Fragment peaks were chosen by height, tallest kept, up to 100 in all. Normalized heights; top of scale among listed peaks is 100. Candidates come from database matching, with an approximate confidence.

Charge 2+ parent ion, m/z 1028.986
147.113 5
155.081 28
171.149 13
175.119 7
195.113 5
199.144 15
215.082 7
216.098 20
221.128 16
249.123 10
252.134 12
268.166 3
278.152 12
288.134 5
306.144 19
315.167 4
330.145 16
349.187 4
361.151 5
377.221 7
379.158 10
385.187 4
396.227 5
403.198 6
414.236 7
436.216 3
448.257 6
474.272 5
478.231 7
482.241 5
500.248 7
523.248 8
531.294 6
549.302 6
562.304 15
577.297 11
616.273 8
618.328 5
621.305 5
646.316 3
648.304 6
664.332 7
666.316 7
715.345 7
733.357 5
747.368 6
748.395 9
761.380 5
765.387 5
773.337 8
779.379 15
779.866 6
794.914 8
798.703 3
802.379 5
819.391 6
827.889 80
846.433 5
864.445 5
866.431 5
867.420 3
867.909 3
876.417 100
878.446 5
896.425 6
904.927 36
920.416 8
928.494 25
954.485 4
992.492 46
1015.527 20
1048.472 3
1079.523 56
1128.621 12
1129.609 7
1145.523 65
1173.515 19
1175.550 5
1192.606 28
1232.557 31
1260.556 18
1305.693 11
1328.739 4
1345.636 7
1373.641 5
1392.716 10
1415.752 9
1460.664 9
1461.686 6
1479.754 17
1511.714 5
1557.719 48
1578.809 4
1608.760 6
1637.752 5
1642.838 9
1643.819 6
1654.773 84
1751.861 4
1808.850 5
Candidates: {"TFGPPPSLS[+27.9949]PGAFSYSSSSR": "55%", "TFGPPPS[+27.9949]LSPGAFSYSSSSR": "35%"}
Peaks accounted for, taking the likeliest candidate:
- y17++, 876.417
- y16+, 1654.773
- y16++, 827.889
- y11+, 1145.523
- y15+, 1557.719
- y18++, 904.927
- internal-GP, 155.081
- b3+, 306.144
- y12+, 1260.556
- a2+, 221.128
- a3+, 278.152
- internal-GPP, 252.134
- b2+, 249.123
- y14+, 1460.664
- y7+, 773.337
- y5+, 523.248
- y8+, 920.416
- y1+, 175.119
- b5+, 500.248
- b4+, 403.198
- y18+, 1808.850
- y13+, 1373.641
- b5-H2O+, 482.241
- internal-PP, 195.113
- y16-NH3+, 1637.752
- b3-H2O+, 288.134
- b4-H2O+, 385.187
- y3+, 349.187
- y4+, 436.216
- y17-NH3++, 867.909
- y10+, 1048.472
- y17-H2O++, 867.420

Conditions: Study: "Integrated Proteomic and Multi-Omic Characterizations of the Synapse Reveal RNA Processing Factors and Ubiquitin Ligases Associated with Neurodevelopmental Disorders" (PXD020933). Species listed for the study: Homo sapiens and Mus musculus. PSD fractionation (sucrose/Triton/deoxycholate) or antibody immunoprecipitation from cortex lysate; SDS-PAGE, gel slices trypsin-digested, peptides extracted, stage-tip desalting; nanoLC (EASY-nLC1200) on Q Exactive Plus Orbitrap. Recorded for this sample: strain: hiPSC-derived induced neurons; material: induced neurons; time: 3 weeks; extract: postsynaptic density fraction. Enzyme: trypsin. Fragmentation used: HCD.